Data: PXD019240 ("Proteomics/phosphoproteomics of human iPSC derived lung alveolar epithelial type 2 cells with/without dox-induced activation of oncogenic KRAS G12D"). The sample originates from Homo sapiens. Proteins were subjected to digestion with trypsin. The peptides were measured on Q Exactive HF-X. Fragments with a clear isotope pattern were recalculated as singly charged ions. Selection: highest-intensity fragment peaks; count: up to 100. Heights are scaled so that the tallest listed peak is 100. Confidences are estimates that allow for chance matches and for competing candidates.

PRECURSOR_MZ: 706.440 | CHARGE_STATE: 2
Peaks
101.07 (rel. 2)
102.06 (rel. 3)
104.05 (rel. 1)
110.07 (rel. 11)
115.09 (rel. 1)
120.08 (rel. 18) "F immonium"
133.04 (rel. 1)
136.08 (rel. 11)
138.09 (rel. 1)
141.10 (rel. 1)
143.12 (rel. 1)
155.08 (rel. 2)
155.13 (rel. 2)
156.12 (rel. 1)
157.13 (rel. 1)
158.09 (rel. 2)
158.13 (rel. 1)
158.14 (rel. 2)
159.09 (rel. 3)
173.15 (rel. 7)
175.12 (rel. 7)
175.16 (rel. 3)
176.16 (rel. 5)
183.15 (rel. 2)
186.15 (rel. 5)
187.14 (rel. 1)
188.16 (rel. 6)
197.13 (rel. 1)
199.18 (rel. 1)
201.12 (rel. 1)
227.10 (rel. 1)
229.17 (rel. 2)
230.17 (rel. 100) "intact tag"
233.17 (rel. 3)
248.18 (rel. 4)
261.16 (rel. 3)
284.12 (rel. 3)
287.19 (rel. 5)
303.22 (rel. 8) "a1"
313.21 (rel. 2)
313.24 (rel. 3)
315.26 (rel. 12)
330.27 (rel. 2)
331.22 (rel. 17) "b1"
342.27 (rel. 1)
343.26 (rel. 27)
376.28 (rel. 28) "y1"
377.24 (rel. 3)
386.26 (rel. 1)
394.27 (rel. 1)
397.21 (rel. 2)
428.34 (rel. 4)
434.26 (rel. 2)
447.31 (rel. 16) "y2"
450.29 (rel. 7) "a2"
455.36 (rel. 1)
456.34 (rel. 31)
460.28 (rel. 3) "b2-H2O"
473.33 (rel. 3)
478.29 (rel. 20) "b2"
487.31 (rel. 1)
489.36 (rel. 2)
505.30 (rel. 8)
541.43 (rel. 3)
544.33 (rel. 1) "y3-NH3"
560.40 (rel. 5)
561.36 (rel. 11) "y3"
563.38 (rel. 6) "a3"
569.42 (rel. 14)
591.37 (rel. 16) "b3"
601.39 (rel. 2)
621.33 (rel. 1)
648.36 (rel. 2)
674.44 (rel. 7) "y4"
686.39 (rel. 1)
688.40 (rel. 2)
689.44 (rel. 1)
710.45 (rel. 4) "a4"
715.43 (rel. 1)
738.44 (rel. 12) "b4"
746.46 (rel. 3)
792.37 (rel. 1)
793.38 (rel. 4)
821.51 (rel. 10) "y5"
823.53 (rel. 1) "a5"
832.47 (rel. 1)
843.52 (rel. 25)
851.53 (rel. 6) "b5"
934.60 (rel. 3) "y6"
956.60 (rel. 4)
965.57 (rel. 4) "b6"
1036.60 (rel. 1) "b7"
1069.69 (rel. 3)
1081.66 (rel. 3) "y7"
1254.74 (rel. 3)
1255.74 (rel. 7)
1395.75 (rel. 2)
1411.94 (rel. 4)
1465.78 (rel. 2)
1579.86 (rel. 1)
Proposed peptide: (+229.16)-TFIFLNAK(+229.16) - near certain
Theoretical neutral mass: 1410.8641 Da
Intensity explained: 50%
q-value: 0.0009
Taxon: Homo sapiens
Measured neutral mass: 1410.865 Da
Order not shown by the fragments: none